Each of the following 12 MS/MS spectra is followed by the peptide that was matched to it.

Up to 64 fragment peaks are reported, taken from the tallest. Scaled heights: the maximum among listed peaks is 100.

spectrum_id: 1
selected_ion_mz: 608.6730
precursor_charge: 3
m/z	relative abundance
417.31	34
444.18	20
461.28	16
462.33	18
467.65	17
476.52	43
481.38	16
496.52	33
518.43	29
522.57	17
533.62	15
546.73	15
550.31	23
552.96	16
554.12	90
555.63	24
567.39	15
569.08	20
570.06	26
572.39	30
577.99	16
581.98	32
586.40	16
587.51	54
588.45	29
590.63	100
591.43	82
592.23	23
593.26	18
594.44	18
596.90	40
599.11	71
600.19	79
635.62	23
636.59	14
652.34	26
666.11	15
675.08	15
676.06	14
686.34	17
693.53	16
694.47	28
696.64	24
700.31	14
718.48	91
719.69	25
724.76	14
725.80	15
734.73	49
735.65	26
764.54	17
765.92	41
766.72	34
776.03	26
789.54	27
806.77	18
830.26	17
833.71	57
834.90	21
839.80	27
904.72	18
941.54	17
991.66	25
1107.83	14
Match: VPEVPLVVSDALESIEK - 99%
Calculated monoisotopic mass: 1822.9928 Da
Cleavages seen: 9 of 16
Order not shown by the fragments: V1-P5, L12-E13, S14-E16
Annotation: y4 476.52; y6 718.48; y7 789.54; y8 904.72; y9 991.66; y9 2+ 496.52; y12 2+ 652.34; b5 522.57; b6 635.62; b7 734.73; b8 833.71; b8 2+ 417.31; b10 2+ 518.43; b11 2+ 554.12; b13 2+ 675.08; b16 2+ 839.80; b7 13C 735.65; b8 13C 834.90

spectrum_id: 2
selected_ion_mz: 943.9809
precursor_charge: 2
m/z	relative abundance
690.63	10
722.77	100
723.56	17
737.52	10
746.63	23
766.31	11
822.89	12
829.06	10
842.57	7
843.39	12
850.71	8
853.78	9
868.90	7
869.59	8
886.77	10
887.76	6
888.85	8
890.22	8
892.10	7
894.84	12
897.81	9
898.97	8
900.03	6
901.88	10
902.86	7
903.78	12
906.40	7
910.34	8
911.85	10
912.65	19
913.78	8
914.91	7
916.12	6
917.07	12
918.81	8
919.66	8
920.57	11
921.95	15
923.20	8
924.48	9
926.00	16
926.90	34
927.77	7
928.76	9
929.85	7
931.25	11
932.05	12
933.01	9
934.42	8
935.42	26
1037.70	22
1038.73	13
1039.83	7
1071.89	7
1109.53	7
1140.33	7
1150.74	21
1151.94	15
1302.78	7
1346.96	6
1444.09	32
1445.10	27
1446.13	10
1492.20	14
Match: QDLSPPVLSGDLETLM[Oxidation]R - 90%
Calculated monoisotopic mass: 1885.9455 Da
Cleavages seen: 7 of 16
Order not shown by the fragments: Q1-D2, P6-V7, S9-D11, L12-R17
Annotation: y9 1037.70; y10 1150.74; y12 1346.96; y13 1444.09; y13 2+ 722.77; y14 2+ 766.31; y15 2+ 822.89; b7 737.52; b8 850.71; b11 1109.53; b9-H2O 919.66; b9-NH3 920.57; p-H2O 2+ 935.42; y9 13C 1038.73; y13 13C 1445.10

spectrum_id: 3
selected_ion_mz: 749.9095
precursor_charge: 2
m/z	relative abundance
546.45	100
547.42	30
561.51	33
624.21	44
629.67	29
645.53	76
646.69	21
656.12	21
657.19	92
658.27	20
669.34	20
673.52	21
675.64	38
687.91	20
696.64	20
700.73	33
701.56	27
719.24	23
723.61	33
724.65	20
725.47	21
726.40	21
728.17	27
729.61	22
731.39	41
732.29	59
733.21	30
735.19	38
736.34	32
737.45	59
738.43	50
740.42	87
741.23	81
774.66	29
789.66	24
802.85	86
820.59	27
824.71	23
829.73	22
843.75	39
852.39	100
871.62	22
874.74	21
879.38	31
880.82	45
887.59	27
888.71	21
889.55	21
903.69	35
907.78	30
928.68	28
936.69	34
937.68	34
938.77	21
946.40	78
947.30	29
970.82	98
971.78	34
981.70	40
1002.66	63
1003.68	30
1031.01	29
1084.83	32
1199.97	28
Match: SVLDNPVVQELASK - 90%
Calculated monoisotopic mass: 1497.8039 Da
Cleavages seen: 2 of 13
Order not shown by the fragments: S1-D4, N5-V7, V8-K14
Annotation: y7 774.66; y10 1084.83; b7 725.47

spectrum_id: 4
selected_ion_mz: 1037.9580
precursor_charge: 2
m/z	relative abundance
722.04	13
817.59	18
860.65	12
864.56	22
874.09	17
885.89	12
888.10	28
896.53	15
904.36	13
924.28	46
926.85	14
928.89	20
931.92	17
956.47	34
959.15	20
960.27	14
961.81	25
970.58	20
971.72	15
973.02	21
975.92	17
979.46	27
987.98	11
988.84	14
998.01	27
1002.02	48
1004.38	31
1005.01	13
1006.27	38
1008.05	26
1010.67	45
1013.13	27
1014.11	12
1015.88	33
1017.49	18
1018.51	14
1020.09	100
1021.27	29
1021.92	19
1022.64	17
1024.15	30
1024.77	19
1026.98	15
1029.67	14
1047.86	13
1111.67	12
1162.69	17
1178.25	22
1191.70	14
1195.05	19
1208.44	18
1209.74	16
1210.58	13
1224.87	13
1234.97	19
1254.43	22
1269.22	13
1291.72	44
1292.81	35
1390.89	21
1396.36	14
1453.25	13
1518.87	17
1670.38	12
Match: DITLNGAVEQM[Oxidation]YDEM[Oxidation]ASR - 90%
Calculated monoisotopic mass: 2073.8983 Da
Cleavages seen: 2 of 17
Order not shown by the fragments: D1-I2, T3-V8, E9-R18
Annotation: y10 1291.72; y16 2+ 924.28; b9-NH3 896.53; y10 13C 1292.81

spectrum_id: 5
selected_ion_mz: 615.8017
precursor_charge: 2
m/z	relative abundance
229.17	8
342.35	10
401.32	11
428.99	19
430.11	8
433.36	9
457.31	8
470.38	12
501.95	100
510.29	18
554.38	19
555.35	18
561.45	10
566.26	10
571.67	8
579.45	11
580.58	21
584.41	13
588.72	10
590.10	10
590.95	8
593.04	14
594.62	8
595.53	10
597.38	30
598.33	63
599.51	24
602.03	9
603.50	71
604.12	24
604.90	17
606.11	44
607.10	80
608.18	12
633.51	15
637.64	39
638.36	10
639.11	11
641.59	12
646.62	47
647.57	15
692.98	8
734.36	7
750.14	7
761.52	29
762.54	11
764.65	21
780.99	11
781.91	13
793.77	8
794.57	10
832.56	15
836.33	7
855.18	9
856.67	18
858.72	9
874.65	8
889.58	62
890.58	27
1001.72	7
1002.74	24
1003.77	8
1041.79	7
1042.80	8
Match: DILGAQDEVDR - 99%
Calculated monoisotopic mass: 1229.5888 Da
Cleavages seen: 5 of 10
Order not shown by the fragments: D1-I2, D7-R11
Annotation: y5 633.51; y6 761.52; y7 832.56; y8 889.58; y9 1002.74; y9 2+ 501.95; b2 229.17; b3 342.35; b5 470.38; b6 598.33; p-H2O 2+ 607.10; b6 13C 599.51; y6 13C 762.54; y8 13C 890.58; y9 13C 1003.77

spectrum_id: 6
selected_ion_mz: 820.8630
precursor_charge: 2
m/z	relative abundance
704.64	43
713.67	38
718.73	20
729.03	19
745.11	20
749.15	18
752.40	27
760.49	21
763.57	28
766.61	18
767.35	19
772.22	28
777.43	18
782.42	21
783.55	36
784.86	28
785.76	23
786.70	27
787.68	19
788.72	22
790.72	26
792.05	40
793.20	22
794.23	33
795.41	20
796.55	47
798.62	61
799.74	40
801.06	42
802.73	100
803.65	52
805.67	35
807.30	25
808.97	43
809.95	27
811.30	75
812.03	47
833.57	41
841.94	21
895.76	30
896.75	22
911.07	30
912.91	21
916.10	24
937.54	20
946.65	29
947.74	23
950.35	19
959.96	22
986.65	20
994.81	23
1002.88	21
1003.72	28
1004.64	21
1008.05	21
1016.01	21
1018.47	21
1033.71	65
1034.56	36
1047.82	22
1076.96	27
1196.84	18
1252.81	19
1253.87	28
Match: SGQDGYSLEWDDLR - 90%
Calculated monoisotopic mass: 1639.7114 Da
Cleavages seen: 7 of 13
Order not shown by the fragments: S1-G2, Q3-D4, W10-R14
Annotation: y5 704.64; y6 833.57; y7 946.65; y8 1033.71; y9 1196.84; y10 1253.87; y12 2+ 749.15; b9 937.54; p-H2O 2+ 812.03; y7 13C 947.74; y8 13C 1034.56

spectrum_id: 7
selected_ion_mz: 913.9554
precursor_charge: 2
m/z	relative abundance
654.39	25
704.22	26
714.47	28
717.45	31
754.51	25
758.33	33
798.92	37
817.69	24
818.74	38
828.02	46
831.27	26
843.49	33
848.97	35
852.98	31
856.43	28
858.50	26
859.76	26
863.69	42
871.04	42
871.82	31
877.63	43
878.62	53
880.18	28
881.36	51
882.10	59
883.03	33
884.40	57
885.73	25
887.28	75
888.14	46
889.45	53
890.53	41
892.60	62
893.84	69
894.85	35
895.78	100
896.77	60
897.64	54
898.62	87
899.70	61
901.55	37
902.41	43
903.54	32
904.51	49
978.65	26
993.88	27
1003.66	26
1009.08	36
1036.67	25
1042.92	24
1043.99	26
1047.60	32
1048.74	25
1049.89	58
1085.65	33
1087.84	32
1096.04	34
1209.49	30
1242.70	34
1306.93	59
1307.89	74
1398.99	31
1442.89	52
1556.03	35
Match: ELLEEQELEEAELPR - 90%
Calculated monoisotopic mass: 1825.8945 Da
Cleavages seen: 4 of 14
Order not shown by the fragments: E1-Q6, E7-L8, A11-R15
Annotation: y6 714.47; y7 843.49; y9 1085.65; b10 1242.70

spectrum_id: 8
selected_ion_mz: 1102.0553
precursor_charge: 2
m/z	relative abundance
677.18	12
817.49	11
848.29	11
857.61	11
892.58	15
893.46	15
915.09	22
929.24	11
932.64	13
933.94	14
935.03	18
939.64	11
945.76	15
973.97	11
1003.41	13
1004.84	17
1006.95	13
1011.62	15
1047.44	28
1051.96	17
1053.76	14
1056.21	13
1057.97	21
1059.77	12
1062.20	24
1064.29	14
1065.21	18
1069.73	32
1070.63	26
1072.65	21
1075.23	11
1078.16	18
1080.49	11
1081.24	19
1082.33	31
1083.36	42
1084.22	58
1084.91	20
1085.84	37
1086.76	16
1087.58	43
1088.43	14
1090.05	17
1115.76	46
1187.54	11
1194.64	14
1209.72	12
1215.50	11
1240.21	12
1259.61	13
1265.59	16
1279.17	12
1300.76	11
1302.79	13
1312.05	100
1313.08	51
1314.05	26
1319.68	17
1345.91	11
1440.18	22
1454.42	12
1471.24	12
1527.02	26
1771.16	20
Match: VTM[Oxidation]DTLSQPVGLQVDGIGSNR - 90%
Calculated monoisotopic mass: 2202.0950 Da
Cleavages seen: 6 of 20
Order not shown by the fragments: V1-L6, S7-Q8, P9-V10, G11-L12, V14-I17, G18-R21
Annotation: y8 817.49; y9 945.76; y11 1115.76; y13 1312.05; y15 1527.02; b8 892.58; b17 1771.16; y13 13C 1313.08

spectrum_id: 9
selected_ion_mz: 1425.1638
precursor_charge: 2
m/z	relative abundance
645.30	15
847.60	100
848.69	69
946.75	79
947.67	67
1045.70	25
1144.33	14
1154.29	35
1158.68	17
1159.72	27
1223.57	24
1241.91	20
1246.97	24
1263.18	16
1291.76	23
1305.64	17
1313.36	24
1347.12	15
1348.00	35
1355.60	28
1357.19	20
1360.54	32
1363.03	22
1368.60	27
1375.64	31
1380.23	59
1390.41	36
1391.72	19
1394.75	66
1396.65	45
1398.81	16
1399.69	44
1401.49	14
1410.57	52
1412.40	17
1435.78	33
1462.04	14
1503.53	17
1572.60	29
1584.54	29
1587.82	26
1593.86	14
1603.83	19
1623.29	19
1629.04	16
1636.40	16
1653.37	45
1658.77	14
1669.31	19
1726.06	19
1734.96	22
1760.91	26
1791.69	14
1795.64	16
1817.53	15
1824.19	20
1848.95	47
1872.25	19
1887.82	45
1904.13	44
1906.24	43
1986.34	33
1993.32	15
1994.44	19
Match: ENGEQAVEADM[Oxidation]DEGSLLVVPANYPSAK - 90%
Calculated monoisotopic mass: 2848.3073 Da
Cleavages seen: 6 of 26
Order not shown by the fragments: E1-E8, A9-D12, E13-L16, P20-K27
Annotation: y8 847.60; y9 946.75; y10 1045.70; y11 1158.68; y19 1993.32; b12 1305.64; b18 1904.13; y8 13C 848.69; y19 13C 1994.44

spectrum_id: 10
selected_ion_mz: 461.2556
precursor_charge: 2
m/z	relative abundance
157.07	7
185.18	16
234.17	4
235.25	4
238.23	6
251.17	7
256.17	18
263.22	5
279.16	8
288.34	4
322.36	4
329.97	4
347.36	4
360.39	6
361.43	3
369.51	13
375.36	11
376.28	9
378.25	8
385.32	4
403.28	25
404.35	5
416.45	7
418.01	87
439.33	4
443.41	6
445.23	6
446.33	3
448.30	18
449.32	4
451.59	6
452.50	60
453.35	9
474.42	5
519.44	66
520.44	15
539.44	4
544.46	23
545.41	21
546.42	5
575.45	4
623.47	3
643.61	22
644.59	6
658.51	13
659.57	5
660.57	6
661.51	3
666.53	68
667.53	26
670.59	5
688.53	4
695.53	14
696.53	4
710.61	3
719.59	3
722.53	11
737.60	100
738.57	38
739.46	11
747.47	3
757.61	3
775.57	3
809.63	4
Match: SPAFATLSK - 99%
Calculated monoisotopic mass: 920.4967 Da
Cleavages seen: 8 of 8
Order not shown by the fragments: none
Annotation: y2 234.17; y3 347.36; y4 448.30; y5 519.44; y6 666.53; y7 737.60; y7 2+ 369.51; y8 2+ 418.01; b2 185.18; b3 256.17; b4 403.28; b5 474.42; b6 575.45; b7 688.53; b8 775.57; b3-H2O 238.23; b4-H2O 385.32; a8 747.47; p-H2O 2+ 452.50; b4 13C 404.35; y4 13C 449.32; y5 13C 520.44; y6 13C 667.53; y7 13C 738.57

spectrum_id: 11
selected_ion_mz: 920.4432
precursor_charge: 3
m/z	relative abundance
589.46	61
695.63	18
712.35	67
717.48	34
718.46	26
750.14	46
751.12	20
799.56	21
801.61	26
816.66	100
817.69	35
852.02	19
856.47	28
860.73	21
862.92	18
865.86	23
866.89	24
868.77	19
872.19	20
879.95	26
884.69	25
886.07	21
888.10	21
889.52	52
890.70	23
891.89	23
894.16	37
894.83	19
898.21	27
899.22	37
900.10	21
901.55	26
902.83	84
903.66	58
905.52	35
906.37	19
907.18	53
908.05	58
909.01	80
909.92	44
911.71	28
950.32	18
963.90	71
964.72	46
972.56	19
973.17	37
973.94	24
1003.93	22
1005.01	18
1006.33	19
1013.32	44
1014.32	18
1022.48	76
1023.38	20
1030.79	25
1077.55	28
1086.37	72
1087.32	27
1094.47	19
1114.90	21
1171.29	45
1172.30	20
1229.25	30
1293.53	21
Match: RLEAEEAGQQSNATDETIVQGLDER - 90%
Calculated monoisotopic mass: 2758.3006 Da
Cleavages seen: 8 of 24
Order not shown by the fragments: R1-A7, Q9-E16, T17-I18, D23-R25
Annotation: y5 589.46; y6 717.48; y7 816.66; y9 1030.79; b7 799.56; b8 856.47; b16 2+ 865.86; b19 2+ 1022.48; b20 2+ 1086.37; b21 2+ 1114.90; b22 2+ 1171.29; y8-H2O 911.71; b24 2+ or y24-H2O 2+ 1293.53; y7 13C 817.69

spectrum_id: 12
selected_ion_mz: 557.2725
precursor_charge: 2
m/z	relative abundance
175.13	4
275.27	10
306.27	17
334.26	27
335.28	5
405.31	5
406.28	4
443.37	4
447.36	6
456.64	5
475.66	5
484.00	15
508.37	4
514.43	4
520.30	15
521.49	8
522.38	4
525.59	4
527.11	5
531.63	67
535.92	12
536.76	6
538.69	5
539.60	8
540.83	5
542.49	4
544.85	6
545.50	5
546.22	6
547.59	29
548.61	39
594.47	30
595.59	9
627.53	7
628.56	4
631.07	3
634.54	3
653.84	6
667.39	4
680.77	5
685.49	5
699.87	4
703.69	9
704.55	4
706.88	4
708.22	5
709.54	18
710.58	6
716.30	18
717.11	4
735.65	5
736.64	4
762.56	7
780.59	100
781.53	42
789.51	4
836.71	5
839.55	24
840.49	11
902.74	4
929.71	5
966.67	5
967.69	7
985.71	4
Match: FWADFGDKK - 99%
Calculated monoisotopic mass: 1112.5291 Da
Cleavages seen: 7 of 8
Order not shown by the fragments: G6-D7
Annotation: y2 275.27; y4 447.36; y5 594.47; y6 709.54; y7 780.59; y8 966.67; y8 2+ 484.00; b2 334.26; b3 405.31; b4 520.30; b5 667.39; b7 839.55; b8 967.69; y7-H2O 762.56; a2 306.27; p-H2O 2+ 548.61; y5 13C 595.59; y6 13C 710.58; y7 13C 781.53; b7 13C 840.49

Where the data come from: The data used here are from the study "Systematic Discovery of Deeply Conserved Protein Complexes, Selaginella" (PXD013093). Species of origin: Selaginella moellendorffii. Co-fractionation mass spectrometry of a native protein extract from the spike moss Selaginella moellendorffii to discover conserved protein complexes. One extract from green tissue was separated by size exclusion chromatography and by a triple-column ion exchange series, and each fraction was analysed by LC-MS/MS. Digestion protease: trypsin. Data acquired on Orbitrap Fusion Lumos. Fragment masses are of low resolution, good to about 0.5 m/z.